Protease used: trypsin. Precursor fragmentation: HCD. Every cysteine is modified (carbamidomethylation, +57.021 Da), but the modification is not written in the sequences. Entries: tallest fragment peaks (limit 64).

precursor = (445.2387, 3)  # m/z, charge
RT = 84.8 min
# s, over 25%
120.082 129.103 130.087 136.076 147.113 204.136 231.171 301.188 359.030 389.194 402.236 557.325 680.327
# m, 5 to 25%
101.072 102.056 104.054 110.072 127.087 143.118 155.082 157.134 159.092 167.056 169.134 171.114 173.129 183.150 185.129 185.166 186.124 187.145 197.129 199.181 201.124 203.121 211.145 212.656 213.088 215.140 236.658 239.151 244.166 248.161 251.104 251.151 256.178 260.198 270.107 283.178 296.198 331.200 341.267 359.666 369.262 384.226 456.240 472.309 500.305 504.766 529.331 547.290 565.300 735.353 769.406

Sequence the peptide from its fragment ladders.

Neutral precursor mass: 1332.694 Da, from m/z 445.2387 at charge 3+.

y ladder, starting at 19.018 for water plus a proton, read from the C-terminus:
y1 147.113: +128.095 = K
y2 204.136: +57.023 = G
y3 301.188: +97.052 = P
y4 402.236: +101.048 = T
y5 565.300: +163.064 = Y
y6 680.327: +115.027 = a mass that would fit D
The gap from the last y ion to the whole peptide (MH+) is 653.37, which corresponds to residues left unassigned

The b ions, taken from the N-terminus, build up from a proton (1.007):
b2 256.178: +255.171 = a gap that fits R + V (order open)
b3 369.262: +113.084 = L/I
b4 500.305: +131.043 = M
b5 557.325: +57.020 = G
b7 769.406: +212.081 = a gap that fits D + P (order open)

Joining the ladders at b 557.325 and y 680.327: 97.06 = P

That gives [255.171]LMGP[115.027]YTPGK; these steps do not settle the rest. Mass does not tell L from I, so L stands for either.

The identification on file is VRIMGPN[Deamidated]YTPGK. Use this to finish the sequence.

The gap of 255.171 is VR, calculated 255.170.
The gap of 115.027 is N[Deamidated], calculated 115.027.
Peptide mass: 1332.686 Da (calculated).

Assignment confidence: 0.99
Peak identities:
y1: 147.113
y2: 204.136
y3: 301.188
y4: 402.236
y5: 565.300
y6: 680.327
y7²⁺: 389.194
b2: 256.178
b3: 369.262
b4: 500.305
b5: 557.325
b7: 769.406
y1-H2O: 129.103
y1-NH3: 130.087
y2-H2O: 186.124
y3-H2O: 283.178
y4-H2O: 384.226
y5-H2O: 547.290
b2-NH3: 239.151
a3: 341.267
a4: 472.309
a5: 529.331
GP-CO internal: 127.087
GP internal: 155.082
PN[Deamidated] internal: 213.088
GPN[Deamidated] internal: 270.107
immonium M: 104.054
immonium Y: 136.076